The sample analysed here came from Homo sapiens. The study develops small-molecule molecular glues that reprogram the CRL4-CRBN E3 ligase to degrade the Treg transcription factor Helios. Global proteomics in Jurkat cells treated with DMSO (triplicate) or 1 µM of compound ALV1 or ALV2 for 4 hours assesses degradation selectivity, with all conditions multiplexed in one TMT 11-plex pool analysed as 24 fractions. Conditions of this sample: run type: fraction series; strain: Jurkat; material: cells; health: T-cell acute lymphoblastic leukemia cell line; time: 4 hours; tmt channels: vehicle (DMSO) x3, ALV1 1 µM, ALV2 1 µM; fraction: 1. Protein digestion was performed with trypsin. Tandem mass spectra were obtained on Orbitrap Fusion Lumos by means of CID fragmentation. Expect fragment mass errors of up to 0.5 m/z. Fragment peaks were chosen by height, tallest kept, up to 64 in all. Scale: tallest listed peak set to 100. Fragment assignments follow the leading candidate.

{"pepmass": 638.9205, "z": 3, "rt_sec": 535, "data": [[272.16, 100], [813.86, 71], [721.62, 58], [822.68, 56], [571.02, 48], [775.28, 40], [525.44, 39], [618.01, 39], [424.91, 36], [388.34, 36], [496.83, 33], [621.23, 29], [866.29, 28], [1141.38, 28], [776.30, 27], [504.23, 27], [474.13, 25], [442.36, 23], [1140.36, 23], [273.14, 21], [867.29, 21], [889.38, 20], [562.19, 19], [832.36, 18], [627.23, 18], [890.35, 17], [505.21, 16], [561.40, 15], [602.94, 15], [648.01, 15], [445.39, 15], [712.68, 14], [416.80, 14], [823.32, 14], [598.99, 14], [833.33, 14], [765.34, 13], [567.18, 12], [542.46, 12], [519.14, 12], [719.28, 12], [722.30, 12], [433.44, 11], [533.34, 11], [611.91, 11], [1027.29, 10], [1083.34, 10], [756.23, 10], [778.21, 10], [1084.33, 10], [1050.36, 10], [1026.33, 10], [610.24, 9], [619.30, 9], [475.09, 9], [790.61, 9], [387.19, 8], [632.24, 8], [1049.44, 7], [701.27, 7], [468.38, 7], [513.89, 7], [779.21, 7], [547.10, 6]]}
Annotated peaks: 272.16: y2 +PR, 387.19: y3 +D, 474.13: y4 +S, 621.23: y5 +M(+15.99), 775.28: y7 +PG, 388.34: y7^2, 832.36: y8 +G, 416.80: y8^2, 889.38: y9 +G, 445.39: y9^2, 1049.44: y10 +C(+57.02), 525.44: y10^2, 598.99: y11^2 +M(+15.99), 632.24: b4, 719.28: b5 +S, 866.29: b6 +M(+15.99), 1026.33: b7 +C(+57.02), 513.89: b7^2, 1083.34: b8 +G, 542.46: b8^2, 1140.36: b9 +G, 571.02: b9^2, 619.30: b10^2 +P, 648.01: b11^2 +G, 721.62: b12^2 +M(+15.99), 822.68: b14^2 +SD, 701.27: b5-18, 533.34: b8-18^2, 610.24: b10-18^2, 475.09: y4 M+1
Best match: (+229.16)-DDGDSM(+15.99)C(+57.02)GGPGM(+15.99)SDPR
Estimated confidence: 99%
Other possibilities: none in contention
Molecular formula: C69[13C]4H116N21[15N]O32S3; Monoisotopic mass: 1913.7393 Da; Bond coverage: 11 of 15; Source protein: CLIP-associating protein 2 (CLASP2, O75122); Location: 970-985; Protein's organism: Homo sapiens; Neutral mass: 1913.740 Da; Order not fixed by the main ion series: D1-D4, P15-R16